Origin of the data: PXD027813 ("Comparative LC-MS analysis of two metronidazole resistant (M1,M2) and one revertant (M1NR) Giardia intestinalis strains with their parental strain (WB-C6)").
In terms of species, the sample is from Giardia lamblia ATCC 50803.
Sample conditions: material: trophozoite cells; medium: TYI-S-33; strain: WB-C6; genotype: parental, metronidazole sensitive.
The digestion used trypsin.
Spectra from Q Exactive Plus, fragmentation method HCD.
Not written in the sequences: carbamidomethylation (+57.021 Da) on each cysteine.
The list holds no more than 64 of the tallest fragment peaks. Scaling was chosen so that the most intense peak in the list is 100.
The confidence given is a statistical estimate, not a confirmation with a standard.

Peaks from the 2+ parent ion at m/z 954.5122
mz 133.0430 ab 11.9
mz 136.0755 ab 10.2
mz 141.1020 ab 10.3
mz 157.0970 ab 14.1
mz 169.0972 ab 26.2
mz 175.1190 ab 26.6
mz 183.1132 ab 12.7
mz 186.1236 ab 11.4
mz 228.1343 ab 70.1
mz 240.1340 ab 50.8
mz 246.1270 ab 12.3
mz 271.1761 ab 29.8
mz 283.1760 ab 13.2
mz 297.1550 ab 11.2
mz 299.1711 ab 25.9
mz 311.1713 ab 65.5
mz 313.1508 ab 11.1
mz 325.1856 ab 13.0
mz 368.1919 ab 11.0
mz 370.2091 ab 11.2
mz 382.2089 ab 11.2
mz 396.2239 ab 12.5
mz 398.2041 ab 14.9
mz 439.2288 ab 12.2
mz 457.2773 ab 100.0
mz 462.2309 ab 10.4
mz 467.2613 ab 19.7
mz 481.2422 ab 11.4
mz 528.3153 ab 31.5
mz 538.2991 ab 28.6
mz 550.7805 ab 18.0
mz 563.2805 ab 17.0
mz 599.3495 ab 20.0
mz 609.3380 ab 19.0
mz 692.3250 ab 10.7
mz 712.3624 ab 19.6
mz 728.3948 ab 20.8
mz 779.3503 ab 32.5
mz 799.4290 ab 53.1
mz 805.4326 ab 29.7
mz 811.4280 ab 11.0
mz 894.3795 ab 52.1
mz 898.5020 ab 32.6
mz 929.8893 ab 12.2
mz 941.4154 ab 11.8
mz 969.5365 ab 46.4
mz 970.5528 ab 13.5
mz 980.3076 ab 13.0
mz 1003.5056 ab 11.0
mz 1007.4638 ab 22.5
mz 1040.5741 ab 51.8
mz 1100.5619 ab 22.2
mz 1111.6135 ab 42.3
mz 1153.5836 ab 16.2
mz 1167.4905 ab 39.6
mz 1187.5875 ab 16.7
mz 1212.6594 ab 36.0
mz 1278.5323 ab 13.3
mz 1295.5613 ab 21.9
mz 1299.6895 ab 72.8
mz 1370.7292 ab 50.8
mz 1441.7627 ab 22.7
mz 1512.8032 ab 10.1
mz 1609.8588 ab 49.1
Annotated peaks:
y5: 457.2773
y6 +A: 528.3153
y7 +A: 599.3495
y8 +E: 728.3948
y9 +A: 799.4290
y10 +V: 898.5020
y11 +A: 969.5365
y12 +A: 1040.5741
y13 +A: 1111.6135
y14 +T: 1212.6594
y15 +S: 1299.6895
y16 +A: 1370.7292
y17 +A: 1441.7627
y18 +A: 1512.8032
y19 +P: 1609.8588
y19(2+): 805.4326
b2 +VG: 157.0970
b3 +A: 228.1343
b4 +A: 299.1711
b5 +P: 396.2239
b6 +A: 467.2613
b7 +A: 538.2991
b8 +A: 609.3380
y3-H2O: 271.1761
int. AP-CO: 141.1020
int. AP: 169.0972
int. AAP: 240.1340
int. GAAP: 297.1550
int. AAPA: 311.1713
int. PAAAS: 398.2041
Sequence: VGAAPAAASTAAAVAEAAPAAAK (secure)
Chemical formula: C82H138N24O28
Calculated mass: 1907.0112 Da
Share of listed intensity explained: 65%
Backbone bonds with an ion: 17 of 22
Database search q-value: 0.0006
From protein: Ribosomal protein P2 (GL50803_0016588, A8BCP0)
Residues: 70-92
Protein's organism: Giardia intestinalis
Peptide ends: one end was not made by the enzyme